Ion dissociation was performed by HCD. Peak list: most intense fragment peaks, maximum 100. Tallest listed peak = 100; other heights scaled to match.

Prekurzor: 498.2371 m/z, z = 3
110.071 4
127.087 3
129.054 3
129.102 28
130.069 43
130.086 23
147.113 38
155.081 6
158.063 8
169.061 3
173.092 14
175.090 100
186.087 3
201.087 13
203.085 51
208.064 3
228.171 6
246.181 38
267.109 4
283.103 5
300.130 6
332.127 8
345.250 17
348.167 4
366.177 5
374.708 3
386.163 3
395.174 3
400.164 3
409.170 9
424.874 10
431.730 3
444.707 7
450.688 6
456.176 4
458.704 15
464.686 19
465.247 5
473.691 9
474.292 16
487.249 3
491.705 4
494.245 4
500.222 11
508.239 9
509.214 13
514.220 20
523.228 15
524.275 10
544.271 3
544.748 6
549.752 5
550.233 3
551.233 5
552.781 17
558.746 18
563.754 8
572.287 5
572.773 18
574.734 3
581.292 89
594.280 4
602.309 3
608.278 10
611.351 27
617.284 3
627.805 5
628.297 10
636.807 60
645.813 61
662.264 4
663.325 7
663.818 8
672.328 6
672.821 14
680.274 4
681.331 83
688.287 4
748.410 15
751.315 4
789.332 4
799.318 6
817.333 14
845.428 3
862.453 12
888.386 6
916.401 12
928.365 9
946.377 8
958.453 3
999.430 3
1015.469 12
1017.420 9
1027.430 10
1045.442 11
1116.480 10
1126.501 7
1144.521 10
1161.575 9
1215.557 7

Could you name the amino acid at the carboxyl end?
K = lysine.

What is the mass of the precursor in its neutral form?
Subtract 1.00728 from the m/z and multiply the result by 3: 1491.689 Da.

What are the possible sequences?
1. MAEGGGQNHHEVVK (prob. 99%)

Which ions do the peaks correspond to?
175.090 = a2, 581.292 = y11++, 681.331 = y13++, 645.813 = y12++, 636.807 = y12-H2O++, 203.085 = b2, 246.181 = y2, 147.113 = y1, 129.102 = y1-H2O, 611.351 = y5, 130.086 = y1-NH3, 572.773 = y11-NH3++, 345.250 = y3, 552.781 = y10++, 474.292 = y4, 748.410 = y6, 173.092 = int. AE-CO, 672.821 = y13-NH3++, 201.087 = int. AE, 862.453 = y7, 524.275 = y9++, 1161.575 = y11, 332.127 = b3, 672.328 = y13-H2O++, 300.130 = int. GQN, 228.171 = y2-H2O, 366.177 = int. HEV, 572.287 = y11-H2O++, 465.247 = int. HEVV, 110.071 = imm. H, 348.167 = int. HEV-H2O, 267.109 = int. HE, 186.087 = int. GQ, 544.271 = y10-NH3++, 574.734 = b11++, 487.249 = y8-NH3++, 431.730 = y7++, 845.428 = y7-NH3, 374.708 = y6++

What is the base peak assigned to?
m/z 175.090 is assigned as a2, that is, the first 2 residues (MA), charge 1+, minus CO.